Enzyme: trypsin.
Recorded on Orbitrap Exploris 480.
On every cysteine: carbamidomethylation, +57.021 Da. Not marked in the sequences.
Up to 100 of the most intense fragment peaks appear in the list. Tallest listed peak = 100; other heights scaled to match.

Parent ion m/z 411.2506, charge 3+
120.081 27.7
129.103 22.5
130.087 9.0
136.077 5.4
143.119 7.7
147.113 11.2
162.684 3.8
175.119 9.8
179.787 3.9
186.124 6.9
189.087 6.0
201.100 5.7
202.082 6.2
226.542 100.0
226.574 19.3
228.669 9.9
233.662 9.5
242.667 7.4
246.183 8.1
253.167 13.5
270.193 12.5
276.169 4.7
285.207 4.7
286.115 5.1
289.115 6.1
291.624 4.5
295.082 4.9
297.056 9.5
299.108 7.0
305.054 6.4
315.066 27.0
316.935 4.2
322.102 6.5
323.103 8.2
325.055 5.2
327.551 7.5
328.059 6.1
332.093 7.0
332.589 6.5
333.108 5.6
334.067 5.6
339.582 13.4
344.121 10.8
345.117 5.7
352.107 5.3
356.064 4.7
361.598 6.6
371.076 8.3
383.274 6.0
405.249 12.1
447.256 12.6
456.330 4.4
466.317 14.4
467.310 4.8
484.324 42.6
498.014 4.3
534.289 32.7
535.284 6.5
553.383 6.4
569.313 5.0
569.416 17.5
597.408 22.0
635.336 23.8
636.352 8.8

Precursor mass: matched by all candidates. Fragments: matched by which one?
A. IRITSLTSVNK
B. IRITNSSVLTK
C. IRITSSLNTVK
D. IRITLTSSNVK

D fits best. The b and y ion matches total 6 for A, 5 for B, 6 for C and 10 for D.

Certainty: firm
Fragment matches:
b4	484.32
y5	534.29
y6	635.34
y1-18	129.10
b5	597.41
a5	569.42
b4-18	466.32
b2-17	253.17
y4	447.26
b2	270.19
precursor-18^3+	405.25
y1	147.11
b4-18^2+	233.66
y1-17	130.09
y2	246.18
b4^2+	242.67
int(SSN)	289.12
b3	383.27
a4	456.33